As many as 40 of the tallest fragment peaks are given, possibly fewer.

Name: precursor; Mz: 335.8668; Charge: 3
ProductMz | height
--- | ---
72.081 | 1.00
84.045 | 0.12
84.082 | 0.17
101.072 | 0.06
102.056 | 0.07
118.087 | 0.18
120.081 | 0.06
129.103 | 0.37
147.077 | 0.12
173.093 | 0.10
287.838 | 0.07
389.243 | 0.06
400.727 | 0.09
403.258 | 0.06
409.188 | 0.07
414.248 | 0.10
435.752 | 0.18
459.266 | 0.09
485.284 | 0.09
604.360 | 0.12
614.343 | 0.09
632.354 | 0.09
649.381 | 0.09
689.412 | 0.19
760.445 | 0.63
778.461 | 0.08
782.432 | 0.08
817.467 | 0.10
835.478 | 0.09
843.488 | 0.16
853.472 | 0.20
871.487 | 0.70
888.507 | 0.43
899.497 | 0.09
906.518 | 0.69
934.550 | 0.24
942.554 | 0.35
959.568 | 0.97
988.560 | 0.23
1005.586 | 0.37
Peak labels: y1 +V 118.087, y6^2 403.258, y7 +E 934.550, b4 485.284, b5 +F 632.354, b6 +K 760.445, b7 +Q 888.507, y7-NH3^2 459.266, b5-H2O 614.343, b7-NH3 871.487, b7-H2O^2 435.752, a2 173.093, a5 604.360, precursor 1005.586, int ERK 414.248, imm. V 72.081, imm. E-H2O 84.045, imm. K-NH3 84.082, imm. Q 101.072, imm. E 102.056, imm. F 120.081
Proposed sequence: AERKFKQV (99%)
Formula: C45H76N14O12
Calculated mass: 1004.5767 Da
Precursor mass error: +1.8 ppm
Share of listed intensity explained: 55%
Protein: DnaJ homolog subfamily B member 6 (DNAJB6, O75190)
Location: 42-49
Measured neutral mass: 1004.579 Da
Residues the ladder does not order: R3-K4

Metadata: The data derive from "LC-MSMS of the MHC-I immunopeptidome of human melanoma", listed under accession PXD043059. The analysed material came from Homo sapiens. Experimental condition: extract: MHC class I immunoprecipitated peptides. Measurement was carried out with no protease digestion. MS/MS acquired on orbitrap.